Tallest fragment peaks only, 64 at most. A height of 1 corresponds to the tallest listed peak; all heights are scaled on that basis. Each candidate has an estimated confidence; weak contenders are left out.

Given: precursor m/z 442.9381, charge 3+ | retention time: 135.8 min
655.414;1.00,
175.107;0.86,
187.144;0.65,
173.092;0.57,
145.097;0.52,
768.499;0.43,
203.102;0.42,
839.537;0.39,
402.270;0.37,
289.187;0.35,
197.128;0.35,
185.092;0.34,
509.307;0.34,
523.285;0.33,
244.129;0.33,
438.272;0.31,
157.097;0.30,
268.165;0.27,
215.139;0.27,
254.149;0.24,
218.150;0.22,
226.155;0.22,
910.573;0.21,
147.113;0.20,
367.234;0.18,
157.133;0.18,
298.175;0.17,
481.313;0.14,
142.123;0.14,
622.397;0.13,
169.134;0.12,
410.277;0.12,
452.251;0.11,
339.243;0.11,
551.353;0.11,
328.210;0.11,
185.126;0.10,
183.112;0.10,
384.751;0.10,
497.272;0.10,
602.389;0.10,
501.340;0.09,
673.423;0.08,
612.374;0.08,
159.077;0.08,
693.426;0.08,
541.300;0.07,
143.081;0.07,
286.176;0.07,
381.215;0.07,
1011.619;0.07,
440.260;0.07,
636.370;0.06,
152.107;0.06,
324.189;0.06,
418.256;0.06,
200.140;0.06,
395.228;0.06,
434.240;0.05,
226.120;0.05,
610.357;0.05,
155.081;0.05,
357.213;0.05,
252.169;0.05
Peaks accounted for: no ion series assigned
Suggested sequence: unknown

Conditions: The sample comes from Cupriavidus metallidurans CH34. Experimental condition: medium: Tris-buffered mineral salt medium with sodium gluconate. The protease used was trypsin. The measurements used Orbitrap Exploris 480 as the mass spectrometer and HCD for fragmentation.